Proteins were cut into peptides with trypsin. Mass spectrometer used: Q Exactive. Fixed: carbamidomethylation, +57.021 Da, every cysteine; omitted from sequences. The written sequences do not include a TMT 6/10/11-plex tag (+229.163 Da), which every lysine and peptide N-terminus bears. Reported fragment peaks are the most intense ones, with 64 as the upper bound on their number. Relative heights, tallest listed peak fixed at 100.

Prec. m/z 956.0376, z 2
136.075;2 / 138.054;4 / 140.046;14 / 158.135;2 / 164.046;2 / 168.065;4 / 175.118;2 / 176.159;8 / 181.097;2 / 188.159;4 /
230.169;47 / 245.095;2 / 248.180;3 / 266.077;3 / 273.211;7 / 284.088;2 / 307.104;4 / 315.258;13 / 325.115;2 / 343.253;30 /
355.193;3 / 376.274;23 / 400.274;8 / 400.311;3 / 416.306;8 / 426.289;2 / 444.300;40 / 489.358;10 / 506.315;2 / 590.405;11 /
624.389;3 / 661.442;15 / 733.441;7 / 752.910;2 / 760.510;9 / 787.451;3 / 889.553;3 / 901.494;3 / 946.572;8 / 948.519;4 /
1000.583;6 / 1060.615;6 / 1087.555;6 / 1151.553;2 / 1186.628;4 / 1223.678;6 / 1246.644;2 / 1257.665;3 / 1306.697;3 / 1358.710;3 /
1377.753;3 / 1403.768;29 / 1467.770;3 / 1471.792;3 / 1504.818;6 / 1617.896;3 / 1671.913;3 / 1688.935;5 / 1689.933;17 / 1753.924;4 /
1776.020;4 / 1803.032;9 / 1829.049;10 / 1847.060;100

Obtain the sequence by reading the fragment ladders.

Converting the precursor at m/z 956.0376 (2+) to neutral mass gives 1910.061 Da.

y fragments, read from the C-terminus, starting with one water and one proton (19.018):
y1 376.274: +357.256 = K(+229.16)
y2 489.358: +113.084 = L/I
y3 590.405: +101.047 = T
y4 661.442: +71.037 = A
y5 760.510: +99.068 = V
y6 889.553: +129.043 = E
y7 946.572: +57.019 = G
y8 1060.615: +114.043 = N
y9 1223.678: +163.063 = Y
y11 1467.770: +244.092 = a gap that may be M(+15.99) + P (this step gives no order)
Subtracting the last y ion from MH+: 443.30 = a gap that may be L/I + T, after taking off the terminal +229.16 (this step gives no order)

b series, read from the N-terminus, beginning at a proton (1.007):
b1 343.253: +342.246 = L/I with the terminal +229.16
b2 444.300: +101.047 = T
b? 1151.553: +707.253 = a gap, not read here

Putting the steps together: LT<gap 244.092>YNGEVATLK. This is not a full sequence. I and L are not distinguished.

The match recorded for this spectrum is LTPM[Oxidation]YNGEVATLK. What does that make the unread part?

PM[Oxidation] weighs 244.088, for the gap of 244.092.
Peptide mass: 1910.059 Da (calculated).

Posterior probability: 0.99
Fragment annotation: 136.08 immonium Y, 230.17 whole tag, 315.26 a1, 343.25 b1, 376.27 y1, 416.31 a2, 426.29 b2-18, 444.30 b2, 489.36 y2, 590.41 y3, 624.39 b4-64, 661.44 y4, 760.51 y5, 787.45 b5-64, 889.55 y6, 901.49 b6-64, 946.57 y7, 1060.62 y8, 1087.56 b8-64, 1151.55 b8, 1186.63 b9-64, 1223.68 y9, 1257.67 b10-64, 1358.71 b11-64, 1403.77 y11-64, 1467.77 y11, 1471.79 b12-64, 1504.82 y12-64